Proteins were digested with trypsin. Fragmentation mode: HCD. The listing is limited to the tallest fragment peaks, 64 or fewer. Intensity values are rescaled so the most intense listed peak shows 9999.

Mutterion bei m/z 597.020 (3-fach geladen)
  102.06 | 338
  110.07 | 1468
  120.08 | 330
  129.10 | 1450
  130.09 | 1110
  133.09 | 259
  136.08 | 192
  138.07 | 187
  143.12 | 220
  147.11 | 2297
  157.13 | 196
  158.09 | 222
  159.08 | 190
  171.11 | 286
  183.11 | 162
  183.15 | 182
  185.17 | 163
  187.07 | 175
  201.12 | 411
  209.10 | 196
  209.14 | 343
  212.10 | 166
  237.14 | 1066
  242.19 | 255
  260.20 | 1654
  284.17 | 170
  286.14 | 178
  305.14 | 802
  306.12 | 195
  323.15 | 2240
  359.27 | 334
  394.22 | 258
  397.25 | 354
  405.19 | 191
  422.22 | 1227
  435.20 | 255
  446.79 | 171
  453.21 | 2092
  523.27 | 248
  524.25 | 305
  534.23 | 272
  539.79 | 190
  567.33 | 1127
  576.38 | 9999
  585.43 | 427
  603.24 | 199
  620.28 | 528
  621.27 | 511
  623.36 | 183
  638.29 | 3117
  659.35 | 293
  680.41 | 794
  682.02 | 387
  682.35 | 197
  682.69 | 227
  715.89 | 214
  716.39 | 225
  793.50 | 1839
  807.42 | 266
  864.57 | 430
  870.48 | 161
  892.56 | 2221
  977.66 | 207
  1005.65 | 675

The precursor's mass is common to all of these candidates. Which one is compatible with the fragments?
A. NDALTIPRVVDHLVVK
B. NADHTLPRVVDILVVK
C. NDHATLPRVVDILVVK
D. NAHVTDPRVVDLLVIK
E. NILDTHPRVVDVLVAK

Candidate D, NAHVTDPRVVDLLVIK.

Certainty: 99%
Explained peaks: 110.07 [Imm-H], 129.10 [y1-H2O], 130.09 [y1-NH3], 147.11 [y1], 158.09 [a2], 183.11 [int(VT-H2O)], 201.12 [int(VT)], 209.10 [int(AH)], 209.14 [int(HV-CO)], 237.14 [int(HV)], 242.19 [y2-H2O], 260.20 [y2], 305.14 [b3-H2O], 306.12 [b3-NH3], 323.15 [b3], 359.27 [y3], 394.22 [a4], 405.19 [b4-NH3], 422.22 [b4], 453.21 [int(HVTD)], 523.27 [b5], 567.33 [int(PRVVD)], 576.38 [y10++], 585.43 [y5], 620.28 [b6-H2O], 621.27 [b6-NH3], 638.29 [b6], 659.35 [b12++], 680.41 [int(PRVVDL)], 715.89 [b13++], 716.39 [b13++ iso1]